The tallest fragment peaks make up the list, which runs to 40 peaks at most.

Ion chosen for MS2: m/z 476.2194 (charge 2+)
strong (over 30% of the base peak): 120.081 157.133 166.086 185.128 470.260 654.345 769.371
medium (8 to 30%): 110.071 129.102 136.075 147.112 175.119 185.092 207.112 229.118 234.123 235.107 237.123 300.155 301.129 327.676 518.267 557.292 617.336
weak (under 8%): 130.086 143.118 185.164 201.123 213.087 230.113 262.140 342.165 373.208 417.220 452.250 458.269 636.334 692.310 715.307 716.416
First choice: YHTQGQAF
Confidence in the match: 35%
Lower-ranked matches: another sequence or form (prob. 65%)
Observed mass: 950.424 Da
Assigned peaks: 110.071 = Imm-H, 120.081 = Imm-F, 136.075 = Imm-Y, 166.086 = y1, 237.123 = y2, 301.129 = b2, 715.307 = b6

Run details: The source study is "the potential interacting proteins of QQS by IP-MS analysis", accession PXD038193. This sample is of Arabidopsis thaliana origin. Sample conditions: material: anthers; time: flower stage 12-15; genotype: QQS overexpression (35S:QQS-GFP); extract: anti-GFP immunoprecipitation. The protease used was trypsin. These are HCD spectra acquired on LTQ.